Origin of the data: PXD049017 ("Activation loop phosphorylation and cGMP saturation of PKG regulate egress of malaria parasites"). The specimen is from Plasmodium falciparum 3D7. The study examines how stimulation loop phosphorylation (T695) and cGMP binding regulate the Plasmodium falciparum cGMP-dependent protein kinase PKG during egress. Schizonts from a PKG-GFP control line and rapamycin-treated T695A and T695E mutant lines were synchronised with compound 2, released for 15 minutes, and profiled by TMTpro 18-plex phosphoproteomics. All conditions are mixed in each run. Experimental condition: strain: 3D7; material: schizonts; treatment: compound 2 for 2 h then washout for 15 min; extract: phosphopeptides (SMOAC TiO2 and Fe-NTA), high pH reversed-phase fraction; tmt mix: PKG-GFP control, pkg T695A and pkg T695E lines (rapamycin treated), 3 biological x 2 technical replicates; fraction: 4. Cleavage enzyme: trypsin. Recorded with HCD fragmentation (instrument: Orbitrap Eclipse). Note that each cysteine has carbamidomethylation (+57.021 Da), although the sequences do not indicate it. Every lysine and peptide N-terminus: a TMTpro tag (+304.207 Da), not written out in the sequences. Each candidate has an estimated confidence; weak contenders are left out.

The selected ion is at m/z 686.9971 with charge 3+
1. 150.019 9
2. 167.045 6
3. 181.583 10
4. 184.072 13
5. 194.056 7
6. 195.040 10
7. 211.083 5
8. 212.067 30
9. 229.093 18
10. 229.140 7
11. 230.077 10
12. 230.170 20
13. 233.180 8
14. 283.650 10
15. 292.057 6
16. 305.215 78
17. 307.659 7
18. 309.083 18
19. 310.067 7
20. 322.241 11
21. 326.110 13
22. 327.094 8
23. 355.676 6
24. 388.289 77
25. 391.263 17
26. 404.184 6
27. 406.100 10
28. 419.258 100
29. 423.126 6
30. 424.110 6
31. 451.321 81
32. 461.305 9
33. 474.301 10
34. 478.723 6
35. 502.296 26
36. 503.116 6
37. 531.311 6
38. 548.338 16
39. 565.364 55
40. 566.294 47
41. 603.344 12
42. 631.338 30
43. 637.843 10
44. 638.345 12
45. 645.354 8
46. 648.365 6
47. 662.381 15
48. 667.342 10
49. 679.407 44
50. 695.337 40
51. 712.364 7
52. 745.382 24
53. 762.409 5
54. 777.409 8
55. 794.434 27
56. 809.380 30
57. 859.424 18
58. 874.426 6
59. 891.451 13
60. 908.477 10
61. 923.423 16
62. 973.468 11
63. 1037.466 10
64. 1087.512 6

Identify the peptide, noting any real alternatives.
NM(+15.99)ENNNNNDNNK
Match probability: 0.99

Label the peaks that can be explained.
451.321 = y1, 565.364 = y2, 679.407 = y3, 794.434 = y4, 908.477 = y5, 419.258 = b1, 566.294 = b2, 695.337 = b3, 809.380 = b4, 923.423 = b5, 1037.466 = b6, 548.338 = y2-NH3, 662.381 = y3-NH3, 777.409 = y4-NH3, 891.451 = y5-NH3, 502.296 = b2-CH4SO, 631.338 = b3-CH4SO, 745.382 = b4-CH4SO, 859.424 = b5-CH4SO, 973.468 = b6-CH4SO, 1087.512 = b7-CH4SO, 391.263 = a1, 667.342 = a3, 229.093 = int. NN, 230.077 = int. ND, 305.215 = whole tag

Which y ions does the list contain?
y1, y2, y3, y4 and y5.